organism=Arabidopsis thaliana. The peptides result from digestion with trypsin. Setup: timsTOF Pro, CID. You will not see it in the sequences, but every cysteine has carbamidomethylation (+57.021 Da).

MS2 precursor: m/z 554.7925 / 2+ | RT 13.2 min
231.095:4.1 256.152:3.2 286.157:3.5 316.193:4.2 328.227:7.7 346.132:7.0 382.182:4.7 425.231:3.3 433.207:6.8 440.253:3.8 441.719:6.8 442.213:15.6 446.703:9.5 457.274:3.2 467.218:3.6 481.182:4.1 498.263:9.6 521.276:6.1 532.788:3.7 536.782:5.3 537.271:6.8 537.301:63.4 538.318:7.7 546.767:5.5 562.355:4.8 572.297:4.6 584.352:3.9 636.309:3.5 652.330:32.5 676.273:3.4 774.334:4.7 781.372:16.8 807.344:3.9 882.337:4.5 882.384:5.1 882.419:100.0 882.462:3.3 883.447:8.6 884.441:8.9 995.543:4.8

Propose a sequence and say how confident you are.
#1 LLTEDPHQR [99%]

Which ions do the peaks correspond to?
- y4, 537.301
- y5 +D, 652.330
- y6 +E, 781.372
- y7 +T, 882.419
- y7(2+), 441.719
- y8(2+) +L, 498.263
- b3 +LLT, 328.227
- b4 +E, 457.274
- b5 +D, 572.297
- y2-NH3, 286.157
- y6-H2O(2+), 382.182
- y7-NH3(2+), 433.207
- TED internal, 346.132

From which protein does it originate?
Probable serine/threonine protein kinase IRE3 (IRE3, F4HYG2), residues 1088 to 1096; the same sequence is also encoded elsewhere (other genes: 3).

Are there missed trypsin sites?
Missed sites: 0.

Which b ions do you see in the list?
b3, b4 and b5.

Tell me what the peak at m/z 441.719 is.
m/z 441.719 is labelled y7(2+), which refers to the last 7 residues (TEDPHQR), charge 2+.